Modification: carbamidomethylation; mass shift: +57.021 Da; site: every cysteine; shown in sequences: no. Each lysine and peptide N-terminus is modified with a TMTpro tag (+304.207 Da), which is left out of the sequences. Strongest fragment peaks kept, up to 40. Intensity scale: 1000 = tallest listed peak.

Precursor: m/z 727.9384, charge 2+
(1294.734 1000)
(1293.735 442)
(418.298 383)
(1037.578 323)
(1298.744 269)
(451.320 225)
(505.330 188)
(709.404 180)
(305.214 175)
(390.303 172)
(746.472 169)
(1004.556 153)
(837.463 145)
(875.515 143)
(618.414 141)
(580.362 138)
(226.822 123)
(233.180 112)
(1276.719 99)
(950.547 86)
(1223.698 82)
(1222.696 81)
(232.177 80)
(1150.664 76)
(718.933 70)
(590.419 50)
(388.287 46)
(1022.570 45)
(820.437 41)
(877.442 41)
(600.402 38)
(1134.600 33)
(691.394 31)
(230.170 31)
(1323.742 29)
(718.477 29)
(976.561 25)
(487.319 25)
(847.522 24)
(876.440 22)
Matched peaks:
* 418.298 = b1
* 1037.578 = y6
* 451.320 = y1
* 505.330 = b2
* 709.404 = y3
* 305.214 = intact tag
* 390.303 = a1
* 746.472 = b4
* 1004.556 = b6
* 837.463 = y4
* 875.515 = b5
* 618.414 = b3
* 580.362 = y2
* 950.547 = y5
* 718.933 = p-H2O 2+
* 590.419 = a3
* 820.437 = y4-NH3
* 600.402 = b3-H2O
* 691.394 = y3-H2O
* 718.477 = a4
* 976.561 = a6
* 487.319 = b2-H2O
* 847.522 = a5
Candidate peptides:
#1 ISLQEEK	high, 99%
Theoretical neutral mass: 1453.8637 Da
Explained intensity: 53%
Backbone bonds with an ion: 6 of 6

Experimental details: Peptides were generated by digestion with trypsin. Spectra were acquired on Orbitrap Fusion Lumos.